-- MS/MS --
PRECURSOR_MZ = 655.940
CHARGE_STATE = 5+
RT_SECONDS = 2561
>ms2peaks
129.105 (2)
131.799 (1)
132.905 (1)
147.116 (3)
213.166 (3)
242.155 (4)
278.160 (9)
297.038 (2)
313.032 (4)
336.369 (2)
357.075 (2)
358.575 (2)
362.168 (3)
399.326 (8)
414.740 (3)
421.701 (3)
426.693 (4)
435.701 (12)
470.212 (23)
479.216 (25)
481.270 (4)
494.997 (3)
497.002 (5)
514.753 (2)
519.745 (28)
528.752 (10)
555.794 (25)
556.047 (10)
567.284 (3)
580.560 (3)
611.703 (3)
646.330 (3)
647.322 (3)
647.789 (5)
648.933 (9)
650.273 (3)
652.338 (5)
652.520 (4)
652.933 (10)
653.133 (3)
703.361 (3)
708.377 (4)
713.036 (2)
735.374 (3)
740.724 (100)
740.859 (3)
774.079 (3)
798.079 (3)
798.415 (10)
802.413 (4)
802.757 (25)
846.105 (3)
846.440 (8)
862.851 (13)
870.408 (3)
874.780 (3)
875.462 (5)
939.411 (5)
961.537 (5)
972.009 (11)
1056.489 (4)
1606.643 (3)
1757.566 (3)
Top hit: RHEGSSSESVPPGTTISRVKLLDTM(ox)VDTFL
Estimated confidence: toss-up, 60%
Neutral mass: 3274.664 Da
Fragment ions:
ion	m/z
b14 3+	470.212
precursor-NH3 5+	652.520
y19 3+	708.377
y20 3+	740.724
y22 3+	802.757
y24 3+	874.780
y15-NH3 2+	875.462

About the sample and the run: Taxonomy: Homo sapiens. Fragmentation was done with HCD.